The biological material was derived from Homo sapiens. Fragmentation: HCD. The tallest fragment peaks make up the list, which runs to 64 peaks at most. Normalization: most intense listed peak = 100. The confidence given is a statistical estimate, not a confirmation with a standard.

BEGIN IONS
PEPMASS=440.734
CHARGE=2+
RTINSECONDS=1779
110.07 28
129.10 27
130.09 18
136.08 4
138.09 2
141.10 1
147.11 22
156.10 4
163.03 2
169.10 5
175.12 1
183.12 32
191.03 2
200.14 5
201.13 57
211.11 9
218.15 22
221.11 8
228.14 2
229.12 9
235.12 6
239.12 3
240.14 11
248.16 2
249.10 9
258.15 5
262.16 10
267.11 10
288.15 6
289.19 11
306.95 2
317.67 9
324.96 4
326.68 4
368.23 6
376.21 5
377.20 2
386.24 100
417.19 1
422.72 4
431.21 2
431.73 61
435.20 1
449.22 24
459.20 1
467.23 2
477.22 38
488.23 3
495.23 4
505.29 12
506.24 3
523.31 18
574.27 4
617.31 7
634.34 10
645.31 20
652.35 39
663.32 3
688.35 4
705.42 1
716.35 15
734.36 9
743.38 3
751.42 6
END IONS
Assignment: EVQ[Deamidated]HPAAK (prob. 99%)
Modified residues: deamidation on Q3; Elemental formula: C38H61N11O13; Monoisotopic mass: 879.4450 Da; Protein: T-complex protein 1 subunit theta (CCT8, P50990); Residues: 77-84; Organism: Homo sapiens; Residues whose order the peaks leave open: none
Ion assignments: y4 = 386.24; precursor-H2O 2+ = 431.73; a2 = 201.13; y6 = 652.35; b4-H2O = 477.22; imm(H) = 110.07; y1-H2O = 129.10; y1 = 147.11; y2 = 218.15; b6-H2O = 645.31; y1-NH3 = 130.09; y5 = 523.31; b7-H2O = 716.35; y3 = 289.19; int PAA = 240.14; int Q[Deamidated]H = 267.11; y5 2+ = 262.16; b7 = 734.36; b2 = 229.12; b2-H2O = 211.11; y7 = 751.42; y4-H2O = 368.23; int HP = 235.12; y2-H2O = 200.14; y7 2+ = 376.21; int PA = 169.10; b5-H2O = 574.27; b4 = 495.23; y6 2+ = 326.68; b6 = 663.32; int Q[Deamidated]H-CO = 239.12; a4 = 467.23; int HPAA = 377.20; int PA-CO = 141.10